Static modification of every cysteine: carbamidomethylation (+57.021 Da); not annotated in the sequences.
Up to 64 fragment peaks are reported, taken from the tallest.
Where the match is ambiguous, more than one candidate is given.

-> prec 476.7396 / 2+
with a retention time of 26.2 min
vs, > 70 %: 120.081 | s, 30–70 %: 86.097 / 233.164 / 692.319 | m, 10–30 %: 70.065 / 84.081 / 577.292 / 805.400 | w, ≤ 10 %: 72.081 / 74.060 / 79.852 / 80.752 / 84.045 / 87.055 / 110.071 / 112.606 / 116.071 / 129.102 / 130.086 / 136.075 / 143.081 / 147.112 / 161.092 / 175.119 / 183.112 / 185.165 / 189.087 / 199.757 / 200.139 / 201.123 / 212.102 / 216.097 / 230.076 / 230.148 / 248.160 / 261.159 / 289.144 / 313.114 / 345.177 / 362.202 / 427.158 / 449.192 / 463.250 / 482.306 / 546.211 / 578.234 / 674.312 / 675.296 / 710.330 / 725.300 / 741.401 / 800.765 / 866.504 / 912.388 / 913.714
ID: FLDNTNTK [high]
Modifications: none | Matched intensity: 74% | Bond coverage: 7 of 7 | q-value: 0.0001 | Source protein: Putative endophilin B1 (A0A3Q0KS21) | Location: 4-11 | Species: Schistosoma mansoni | Measured neutral mass: 951.465 Da | Stretches of unproven order: none
Ions assigned: 147.11: y1+, 248.16: y2+, 362.20: y3+, 463.25: y4+, 577.29: y5+, 692.32: y6+, 805.40: y7+, 261.16: b2+, 129.10: y1-H2O+, 130.09: y1-NH3+, 230.15: y2-H2O+, 345.18: y3-NH3+, 674.31: y6-H2O+, 675.30: y6-NH3+, 233.16: a2+, 216.10: NT internal, 230.08: DN internal, 74.06: imm. T, 84.08: imm. K-NH3, 86.10: imm. L/I, 87.06: imm. N, 120.08: imm. F

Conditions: The origin of the sample is Schistosoma mansoni. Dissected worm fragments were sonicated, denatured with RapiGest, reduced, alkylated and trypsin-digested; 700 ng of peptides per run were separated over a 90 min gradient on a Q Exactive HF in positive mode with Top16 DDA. Experimental condition: material: esophageal fragment of adult worm; time: adult, 45 days after mouse infection. The digest was prepared with trypsin. The measurements were made on Q Exactive HF.